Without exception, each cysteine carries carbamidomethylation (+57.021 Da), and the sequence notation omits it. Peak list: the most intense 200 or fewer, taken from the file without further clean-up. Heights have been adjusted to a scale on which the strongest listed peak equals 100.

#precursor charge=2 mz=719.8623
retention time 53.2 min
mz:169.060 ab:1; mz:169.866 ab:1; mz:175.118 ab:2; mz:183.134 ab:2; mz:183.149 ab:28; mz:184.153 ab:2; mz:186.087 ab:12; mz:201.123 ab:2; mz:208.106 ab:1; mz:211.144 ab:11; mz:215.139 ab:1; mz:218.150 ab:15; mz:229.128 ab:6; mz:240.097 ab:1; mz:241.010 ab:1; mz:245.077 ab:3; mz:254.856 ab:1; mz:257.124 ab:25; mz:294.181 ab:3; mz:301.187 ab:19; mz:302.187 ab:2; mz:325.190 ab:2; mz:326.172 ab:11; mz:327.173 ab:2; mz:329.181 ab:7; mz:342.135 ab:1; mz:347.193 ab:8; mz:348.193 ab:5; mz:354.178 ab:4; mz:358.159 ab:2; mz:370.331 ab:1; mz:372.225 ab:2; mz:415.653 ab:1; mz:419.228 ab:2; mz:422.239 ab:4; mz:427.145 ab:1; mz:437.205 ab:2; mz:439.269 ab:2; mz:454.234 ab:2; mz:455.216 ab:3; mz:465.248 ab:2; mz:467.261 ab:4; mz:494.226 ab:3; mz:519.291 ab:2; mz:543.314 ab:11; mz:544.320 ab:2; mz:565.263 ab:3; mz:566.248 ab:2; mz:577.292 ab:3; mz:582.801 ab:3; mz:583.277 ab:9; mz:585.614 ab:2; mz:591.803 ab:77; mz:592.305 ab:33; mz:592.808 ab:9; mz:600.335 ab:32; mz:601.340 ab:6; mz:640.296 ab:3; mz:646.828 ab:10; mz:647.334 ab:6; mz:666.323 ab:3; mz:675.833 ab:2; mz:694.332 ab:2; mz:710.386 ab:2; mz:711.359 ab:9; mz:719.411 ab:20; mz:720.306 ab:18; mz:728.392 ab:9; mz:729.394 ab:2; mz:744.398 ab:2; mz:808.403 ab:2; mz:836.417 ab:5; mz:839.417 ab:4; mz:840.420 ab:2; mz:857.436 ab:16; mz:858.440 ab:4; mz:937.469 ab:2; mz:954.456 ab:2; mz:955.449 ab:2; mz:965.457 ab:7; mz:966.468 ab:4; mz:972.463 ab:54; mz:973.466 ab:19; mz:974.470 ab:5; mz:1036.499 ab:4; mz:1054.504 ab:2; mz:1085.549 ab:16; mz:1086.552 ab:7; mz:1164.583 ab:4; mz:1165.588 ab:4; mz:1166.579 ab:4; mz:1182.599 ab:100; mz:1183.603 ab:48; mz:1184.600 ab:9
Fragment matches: 1182.599 = y11; 591.803 = y11++; 972.463 = y9; 1183.603 = y11 iso1; 592.305 = y11++ iso1; 600.335 = y6; 183.149 = internal PI-CO; 257.124 = b3; 973.466 = y9 iso1; 1085.549 = y10; 857.436 = y8; 218.150 = y2; 186.087 = internal GQ; 211.144 = internal PI; 326.172 = internal PID; 543.314 = y5; 646.828 = y12-H2O++; 592.808 = y11++ iso2; 728.392 = y7; 583.277 = internal PIDEQ; 1184.600 = y11 iso2; 347.193 = y3; 1086.552 = y10 iso1; 329.181 = y3-H2O; 647.334 = y12-H2O++ iso1; 601.340 = y6 iso1; 229.128 = a3; 974.470 = y9 iso2; 354.178 = b4; 858.440 = y8 iso1; 1165.588 = y11-H2O iso1; 1164.583 = y11-H2O; 467.261 = b5; 455.216 = internal PIDE; 245.077 = internal DE; 565.263 = b6-NH3; 640.296 = internal PIDEQG; 582.801 = y11-H2O++; 201.123 = y2-NH3; 358.159 = internal IDE; 327.173 = internal PID iso1; 710.386 = y7-H2O; 954.456 = y9-H2O; 729.394 = y7 iso1; 439.269 = a5; 675.833 = y13-NH3++; 544.320 = y5 iso1; 184.153 = internal PI-CO iso1; 240.097 = b3-NH3
Peptide: AGQPIDEQGPVEAK (confidence 99%)
Theoretical neutral mass: 1437.7100 Da | Share of listed intensity explained: 80% | Bonds covered: 9 of 13 | Taxon: Aquifex aeolicus | Termini: one end was not made by the enzyme | Stretches of unproven order: A1-Q3, P10-V11, A13-K14

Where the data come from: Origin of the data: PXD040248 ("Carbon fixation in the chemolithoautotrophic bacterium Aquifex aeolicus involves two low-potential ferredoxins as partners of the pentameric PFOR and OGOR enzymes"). Sample: Aquifex aeolicus. Sample conditions: strain: VF5; material: cells; medium: SME mineral medium with thiosulfate under H2/CO2; time: late exponential phase; extract: total protein extract (5% SDS), S-Trap digestion. The protease here was trypsin. Mass spectrometer Q Exactive, fragmentation HCD.